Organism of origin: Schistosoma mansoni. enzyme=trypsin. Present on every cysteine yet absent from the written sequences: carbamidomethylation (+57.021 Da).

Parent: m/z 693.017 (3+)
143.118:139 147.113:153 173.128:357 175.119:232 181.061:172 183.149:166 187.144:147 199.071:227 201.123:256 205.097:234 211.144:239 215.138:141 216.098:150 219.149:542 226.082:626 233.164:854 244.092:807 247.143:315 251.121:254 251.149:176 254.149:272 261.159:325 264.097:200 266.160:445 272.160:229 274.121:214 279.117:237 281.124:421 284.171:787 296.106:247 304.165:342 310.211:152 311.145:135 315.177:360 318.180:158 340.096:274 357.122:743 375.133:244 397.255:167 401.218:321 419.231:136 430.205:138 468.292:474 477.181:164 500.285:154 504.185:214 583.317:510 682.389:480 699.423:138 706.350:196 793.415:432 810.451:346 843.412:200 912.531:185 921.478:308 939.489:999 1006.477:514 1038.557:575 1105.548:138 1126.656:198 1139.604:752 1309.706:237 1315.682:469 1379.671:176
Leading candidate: ENMFVFGLTVEQVDALHK
Est. probability: 99%
Competing matches: none close
Mods: none
Formula: C94H145N23O28S
Backbone bonds with an ion: 13 of 17
Protein match: Alpha-1,4 glucan phosphorylase (A0A3Q0KNL7)
Protein positions: 702-719
Precursor neutral mass: 2076.029 Da
Assigned peaks:
143.118 139 ?
147.113 153 y(1)
173.128 357 int(TV-CO)
175.119 232 ?
181.061 172 ?
183.149 166 ?
187.144 147 int(LT-CO)
199.071 227 ?
201.123 256 int(TV)
205.097 234 int(FG)
211.144 239 ?
215.138 141 int(LT)
216.098 150 a(2)
219.149 542 int(FV-CO)
226.082 626 b(2)-H2O
233.164 854 ?
244.092 807 b(2)
247.143 315 int(FV)
251.121 254 int(MF-CO)
251.149 176 int(LH)
254.149 272 int(GLT-H2O)
261.159 325 ?
264.097 200 ?
266.160 445 y(2)-H2O
272.160 229 int(GLT)
274.121 214 ?
279.117 237 int(MF)
281.124 421 ?
284.171 787 y(2)
296.106 247 ?
304.165 342 int(VFG)
310.211 152 ?
311.145 135 ?
315.177 360 ?
318.180 158 int(FGL)
340.096 274 ?
357.122 743 b(3)-H2O
375.133 244 b(3)
397.255 167 y(3)
401.218 321 ?
419.231 136 int(FGLT)
430.205 138 ?
468.292 474 y(4)
477.181 164 ?
500.285 154 ?
504.185 214 b(4)-H2O
583.317 510 y(5)
682.389 480 y(6)
699.423 138 ?
706.350 196 ?
793.415 432 y(7)-NH3
810.451 346 y(7)
843.412 200 ?
912.531 185 ?
921.478 308 y(8)-H2O
939.489 999 y(8)
1006.477 514 ?
1038.557 575 y(9)
1105.548 138 ?
1126.656 198 ?
1139.604 752 y(10)
1309.706 237 y(12)
1315.682 469 ?
1379.671 176 ?